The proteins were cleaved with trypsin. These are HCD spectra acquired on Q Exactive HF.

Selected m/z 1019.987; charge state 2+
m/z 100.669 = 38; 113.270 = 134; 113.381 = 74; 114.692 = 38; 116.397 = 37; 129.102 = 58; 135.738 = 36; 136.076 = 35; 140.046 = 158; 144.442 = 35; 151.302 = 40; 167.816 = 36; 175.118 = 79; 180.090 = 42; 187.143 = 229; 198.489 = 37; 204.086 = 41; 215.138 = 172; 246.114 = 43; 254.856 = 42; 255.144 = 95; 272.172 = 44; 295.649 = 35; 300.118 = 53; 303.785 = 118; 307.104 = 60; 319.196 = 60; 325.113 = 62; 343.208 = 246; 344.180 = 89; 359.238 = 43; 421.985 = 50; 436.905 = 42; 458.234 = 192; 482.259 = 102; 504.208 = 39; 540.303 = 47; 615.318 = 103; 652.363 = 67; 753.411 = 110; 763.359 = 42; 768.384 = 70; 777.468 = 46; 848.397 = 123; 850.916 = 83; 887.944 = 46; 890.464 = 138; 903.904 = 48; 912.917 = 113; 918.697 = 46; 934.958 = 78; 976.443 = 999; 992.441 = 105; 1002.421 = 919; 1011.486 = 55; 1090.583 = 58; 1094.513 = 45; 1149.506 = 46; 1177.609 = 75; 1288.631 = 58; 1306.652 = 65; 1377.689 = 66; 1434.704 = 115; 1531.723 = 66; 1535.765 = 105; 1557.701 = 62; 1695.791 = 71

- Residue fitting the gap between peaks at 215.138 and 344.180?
  A gap of 129.042 fits glutamate (E), residue mass 129.043.

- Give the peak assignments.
  319.196 y3, 482.259 y4, 652.363 y6, 753.411 y7, 890.464 y8, 1090.583 y10, 1177.609 y11, 1306.652 y12, 1377.689 y13, 1434.704 y14, 1535.765 y15, 768.384 y15++, 1695.791 y16, 848.397 y16++, 912.917 y17++, 215.138 b2, 344.180 b3, 504.208 b4, 1149.506 b11, 1557.701 b15, 129.102 y1-H2O, 1288.631 y12-H2O, 903.904 y17-H2O++, 187.143 a2, 136.076 imm(Y)

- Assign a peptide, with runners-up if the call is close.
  {"TIEC[Carbamidomethyl]TGAESSIHTGIYATK": 0.99}

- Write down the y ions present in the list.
  y3, y4, y6, y7, y8, y10, y11, y12, y13, y14, y15, y16 and y17.

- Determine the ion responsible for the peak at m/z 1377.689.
  Peak m/z 1377.689 -> y13: the last 13 residues (AESSIHTGIYATK), charge 1+.

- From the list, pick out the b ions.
  b2, b3, b4, b11 and b15.